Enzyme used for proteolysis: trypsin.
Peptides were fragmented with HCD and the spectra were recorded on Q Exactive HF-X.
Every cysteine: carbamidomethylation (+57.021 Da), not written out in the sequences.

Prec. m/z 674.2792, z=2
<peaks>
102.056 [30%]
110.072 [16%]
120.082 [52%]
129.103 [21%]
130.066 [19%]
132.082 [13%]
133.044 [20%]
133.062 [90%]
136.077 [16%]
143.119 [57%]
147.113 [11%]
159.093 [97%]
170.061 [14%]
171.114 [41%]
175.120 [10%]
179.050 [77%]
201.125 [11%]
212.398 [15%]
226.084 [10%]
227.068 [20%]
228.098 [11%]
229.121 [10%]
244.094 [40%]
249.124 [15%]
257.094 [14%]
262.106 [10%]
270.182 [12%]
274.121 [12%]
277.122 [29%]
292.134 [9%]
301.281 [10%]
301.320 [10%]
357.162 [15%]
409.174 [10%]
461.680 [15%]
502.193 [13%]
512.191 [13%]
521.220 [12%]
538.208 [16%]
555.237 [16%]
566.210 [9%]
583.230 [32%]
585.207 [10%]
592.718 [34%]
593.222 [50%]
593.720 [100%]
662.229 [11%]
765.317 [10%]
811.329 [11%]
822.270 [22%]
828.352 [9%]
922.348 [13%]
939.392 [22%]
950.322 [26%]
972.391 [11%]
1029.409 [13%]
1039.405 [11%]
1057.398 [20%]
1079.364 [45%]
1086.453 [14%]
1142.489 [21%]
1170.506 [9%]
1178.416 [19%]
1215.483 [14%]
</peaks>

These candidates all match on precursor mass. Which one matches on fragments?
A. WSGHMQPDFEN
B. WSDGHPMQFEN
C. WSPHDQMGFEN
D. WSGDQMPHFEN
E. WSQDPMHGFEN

Answer: B
Matched b and y ions stand at 7 for A, 10 for B, 7 for C, 7 for D and 7 for E.

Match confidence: very high, 99%
Identified fragments: 159.093 imm W | 133.062 y1 | 120.082 imm F | 244.094 y2-H2O | 583.230 b5 | 102.056 imm E | 939.392 b8 | 1057.398 y9-NH3 | 110.072 imm H | 555.237 a5 | 357.162 int(PMQ) | 461.680 b8-NH3(2+) | 1215.483 b10 | 1086.453 b9 | 922.348 b8-NH3 | 274.121 b2 | 811.329 b7 | 765.317 y6 | 262.106 y2 | 409.174 y3